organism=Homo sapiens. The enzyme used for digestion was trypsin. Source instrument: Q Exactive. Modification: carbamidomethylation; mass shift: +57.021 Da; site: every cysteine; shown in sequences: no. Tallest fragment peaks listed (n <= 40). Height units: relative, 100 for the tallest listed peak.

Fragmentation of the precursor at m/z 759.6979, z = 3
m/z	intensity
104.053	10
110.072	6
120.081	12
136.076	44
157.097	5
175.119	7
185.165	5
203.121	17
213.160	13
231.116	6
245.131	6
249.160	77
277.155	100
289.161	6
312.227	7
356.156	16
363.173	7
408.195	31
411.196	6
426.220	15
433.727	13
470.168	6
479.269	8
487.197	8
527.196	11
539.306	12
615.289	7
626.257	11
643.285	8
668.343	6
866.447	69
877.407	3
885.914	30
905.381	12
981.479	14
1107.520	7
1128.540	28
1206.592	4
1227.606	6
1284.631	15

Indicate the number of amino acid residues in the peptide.
Number of residues: 20.

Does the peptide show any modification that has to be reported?
The answer is no.

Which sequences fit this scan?
YIMVPSGNMGVFDPTEIHNR - high

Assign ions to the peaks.
y1 = 175.119, y2 = 289.161, y3 = 426.220, y4 = 539.306, y5 = 668.343, y7 = 866.447, y7++ = 433.727, y8 = 981.479, y9 = 1128.540, y10 = 1227.606, y11 = 1284.631, y16++ = 885.914, b2 = 277.155, b3 = 408.195, y16-NH3++ = 877.407, a2 = 249.160, int(GV) = 157.097, int(MV-CO) = 203.121, int(MV) = 231.116, int(IM) = 245.131, int(PSGN) = 356.156, int(PSGNM) = 487.197, imm M = 104.053, imm H = 110.072, imm F = 120.081, imm Y = 136.076

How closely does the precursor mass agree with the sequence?
With a calculated m/z of 759.6979, the error comes to 0.0 ppm.

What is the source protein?
Protein cornichon homolog 4 (CNIH4, Q9P003), residues 85 to 104.

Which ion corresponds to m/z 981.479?
For m/z 981.479, the assignment is y8: the last 8 residues (DPTEIHNR), charge 1+.

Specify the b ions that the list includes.
b2 and b3.